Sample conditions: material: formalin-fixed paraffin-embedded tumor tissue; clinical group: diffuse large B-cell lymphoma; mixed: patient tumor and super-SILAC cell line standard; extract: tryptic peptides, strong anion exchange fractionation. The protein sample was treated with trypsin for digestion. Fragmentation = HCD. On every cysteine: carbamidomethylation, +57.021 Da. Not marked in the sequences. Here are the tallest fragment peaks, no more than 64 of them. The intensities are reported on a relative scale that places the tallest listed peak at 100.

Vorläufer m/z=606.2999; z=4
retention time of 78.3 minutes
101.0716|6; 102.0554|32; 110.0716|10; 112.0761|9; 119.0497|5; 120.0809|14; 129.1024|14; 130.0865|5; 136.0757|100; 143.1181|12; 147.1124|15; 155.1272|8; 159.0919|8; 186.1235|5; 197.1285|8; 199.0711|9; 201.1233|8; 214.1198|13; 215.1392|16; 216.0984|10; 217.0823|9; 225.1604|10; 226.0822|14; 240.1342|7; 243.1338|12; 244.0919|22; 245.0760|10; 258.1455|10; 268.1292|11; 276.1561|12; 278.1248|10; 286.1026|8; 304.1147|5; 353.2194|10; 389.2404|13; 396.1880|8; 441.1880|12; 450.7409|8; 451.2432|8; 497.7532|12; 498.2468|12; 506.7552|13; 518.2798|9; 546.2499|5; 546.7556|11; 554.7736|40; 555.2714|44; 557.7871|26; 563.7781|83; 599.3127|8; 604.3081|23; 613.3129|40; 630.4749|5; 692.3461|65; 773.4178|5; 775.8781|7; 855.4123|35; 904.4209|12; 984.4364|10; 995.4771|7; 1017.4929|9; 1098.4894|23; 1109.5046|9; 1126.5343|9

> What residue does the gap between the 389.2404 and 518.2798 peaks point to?
They sit 129.0394 apart, and that matches glutamate (E) (residue mass 129.0426).

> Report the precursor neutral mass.
2421.170 Da, the result of (m/z minus 1.00728) times 4.

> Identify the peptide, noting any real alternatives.
1) [Acetyl]-QKQVKDNENVVNEYSSELEK (prob. 98%)

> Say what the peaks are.
136.0757 immonium Y, 563.7781 b9++, 692.3461 y6+, 555.2714 b9-NH3++, 554.7736 b9-H2O++, 613.3129 b10++, 855.4123 y7+, 102.0554 immonium E, 1098.4894 y9+, 604.3081 b10-H2O++, 244.0919 internal-NE, 215.1392 internal-EL-CO, 147.1124 y1+, 129.1024 y1-H2O+, 226.0822 internal-NE-H2O, 214.1198 b3++, 506.7552 b8++, 389.2404 y3+, 276.1561 y2+, 497.7532 b8-H2O++, 498.2468 b8-NH3++, 243.1338 internal-EL, 984.4364 y8+, 216.0984 internal-NE-CO, 258.1455 y2-H2O+, 217.0823 internal-SE, 199.0711 internal-SE-H2O, 1109.5046 b9-NH3+, 1017.4929 b17++, 1126.5343 b9+, 518.2798 y4+, 286.1026 internal-SSE-H2O, 775.8781 b13-NH3++, 995.4771 b8-NH3+, 101.0716 immonium Q, 304.1147 internal-SSE, 130.0865 y1-NH3+

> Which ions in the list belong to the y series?
y1, y2, y3, y4, y6, y7, y8 and y9.

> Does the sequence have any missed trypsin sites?
2 left uncut: after K2 and K5.

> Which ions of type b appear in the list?
b3, b8, b9, b10 and b17.

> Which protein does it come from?
Fibrinogen beta chain (FGB, P02675), residues 159 to 178.